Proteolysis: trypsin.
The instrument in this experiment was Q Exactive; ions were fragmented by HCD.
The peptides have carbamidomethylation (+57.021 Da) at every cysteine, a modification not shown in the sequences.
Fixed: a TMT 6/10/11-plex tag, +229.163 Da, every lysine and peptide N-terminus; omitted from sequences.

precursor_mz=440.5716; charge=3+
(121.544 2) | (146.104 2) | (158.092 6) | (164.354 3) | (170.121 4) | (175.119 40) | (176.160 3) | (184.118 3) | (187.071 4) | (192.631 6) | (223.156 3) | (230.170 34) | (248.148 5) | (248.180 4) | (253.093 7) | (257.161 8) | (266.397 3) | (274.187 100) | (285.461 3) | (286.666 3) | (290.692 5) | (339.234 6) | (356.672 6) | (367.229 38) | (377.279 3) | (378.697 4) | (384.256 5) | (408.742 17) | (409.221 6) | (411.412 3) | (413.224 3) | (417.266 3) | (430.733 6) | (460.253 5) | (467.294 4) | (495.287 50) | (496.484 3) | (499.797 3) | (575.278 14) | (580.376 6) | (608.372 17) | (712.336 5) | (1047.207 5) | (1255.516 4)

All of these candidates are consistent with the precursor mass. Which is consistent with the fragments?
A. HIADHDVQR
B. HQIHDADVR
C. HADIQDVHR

HQIHDADVR, labeled B. Ion types: b and y; matched: 3 for A, 12 for B and 3 for C.

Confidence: secure
Annotated peaks: 175.12 y1 | 274.19 y2 | 460.25 y4 | 575.28 y5 | 712.34 y6 | 356.67 y6²⁺ | 367.23 b1 | 184.12 b1²⁺ | 495.29 b2 | 248.15 b2²⁺ | 608.37 b3 | 430.73 b5²⁺ | 158.09 y1-NH3 | 257.16 y2-NH3 | 339.23 a1 | 467.29 a2 | 580.38 a3 | 187.07 internal-DA | 253.09 internal-HD | 230.17 tag ion